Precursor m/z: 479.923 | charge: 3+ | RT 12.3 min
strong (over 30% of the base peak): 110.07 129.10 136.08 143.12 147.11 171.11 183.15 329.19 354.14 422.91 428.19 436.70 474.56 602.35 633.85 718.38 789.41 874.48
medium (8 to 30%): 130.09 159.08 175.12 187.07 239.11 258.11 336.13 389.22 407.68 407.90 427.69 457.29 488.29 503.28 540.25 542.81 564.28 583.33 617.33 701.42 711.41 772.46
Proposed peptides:
#1 TDHPIYSQHIVK [99%]
Mods: none
Molecular formula: C65H100N18O19
Calculated monoisotopic mass: 1436.7412 Da
Intensity explained: 35%
Cleavages seen: 7 of 11
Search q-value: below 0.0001
Order not shown by the fragments: T1-D2, P4-I5, Q8-H9, I10-V11
Ion assignments:
imm H: 110.07
y1-H2O: 129.10
y1-NH3: 130.09
imm Y: 136.08
y1: 147.11
b3-H2O: 336.13
b3: 354.14
b7++: 407.68
y10+++: 407.90
b9++: 540.25
y9++: 542.81
b5: 564.28
y6: 711.41
y7: 874.48

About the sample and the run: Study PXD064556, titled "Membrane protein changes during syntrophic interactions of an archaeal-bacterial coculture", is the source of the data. Species in the dataset: Nitratidesulfovibrio vulgaris str. Hildenborough and Methanococcus maripaludis S2. The study examines how membrane proteins change when the methanogenic archaeon Methanococcus maripaludis grows in syntrophic coculture with the bacterium Desulfovibrio vulgaris. Monocultures of each partner and cocultures were grown anaerobically in CCMA medium to stationary phase, in 5 biological replicates each, and analysed by label-free proteomics. Sample details: material: whole cells; medium: CCMA medium, anaerobic, 37 °C; time: stationary phase. For digestion, trypsin was used. Instrument: Orbitrap Exploris 480, HCD.